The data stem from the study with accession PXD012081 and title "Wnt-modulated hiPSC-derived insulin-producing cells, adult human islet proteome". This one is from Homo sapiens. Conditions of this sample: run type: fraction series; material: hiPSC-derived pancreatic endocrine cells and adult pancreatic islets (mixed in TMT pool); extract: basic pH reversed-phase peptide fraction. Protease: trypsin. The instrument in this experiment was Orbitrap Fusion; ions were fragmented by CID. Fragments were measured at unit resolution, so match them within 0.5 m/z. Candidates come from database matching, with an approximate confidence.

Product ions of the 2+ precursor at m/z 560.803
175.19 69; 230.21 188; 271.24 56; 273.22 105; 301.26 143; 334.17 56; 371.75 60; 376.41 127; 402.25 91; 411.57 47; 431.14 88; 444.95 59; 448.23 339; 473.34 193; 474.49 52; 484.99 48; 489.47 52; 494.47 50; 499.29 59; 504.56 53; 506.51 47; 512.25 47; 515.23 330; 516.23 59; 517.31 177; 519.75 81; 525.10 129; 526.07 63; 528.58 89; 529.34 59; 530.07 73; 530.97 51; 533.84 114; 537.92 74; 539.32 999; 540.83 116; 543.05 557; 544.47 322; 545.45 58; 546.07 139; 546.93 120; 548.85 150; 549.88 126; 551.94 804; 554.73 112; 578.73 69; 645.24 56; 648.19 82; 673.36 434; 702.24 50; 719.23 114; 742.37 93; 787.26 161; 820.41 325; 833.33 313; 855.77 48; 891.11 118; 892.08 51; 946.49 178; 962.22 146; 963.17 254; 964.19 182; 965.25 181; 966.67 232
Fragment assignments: 175.19 -> y1+, 448.23 -> y3+, 648.19 -> y5+, 719.23 -> y6+, 820.41 -> y7+, 301.26 -> b1+, 402.25 -> b2+, 473.34 -> b3+, 544.47 -> b4+, 673.36 -> b5+, 833.33 -> b6+, 946.49 -> b7+, 271.24 -> y2-NH3+, 431.14 -> y3-NH3+, 702.24 -> y6-NH3+, 273.22 -> a1+, 551.94 -> prec-H2O++, 474.49 -> b3+ isotope, 545.45 -> b4+ isotope
Putative IDs:
1) (tmt)-ATAAEC(cam)LR	firm, 99%
Chemical formula: C43[13C]4H82N13[15N]O15S; Theoretical neutral mass: 1119.5909 Da; From protein: SRSF protein kinase 1 (SRPK1, Q96SB4); Position in protein: 642-649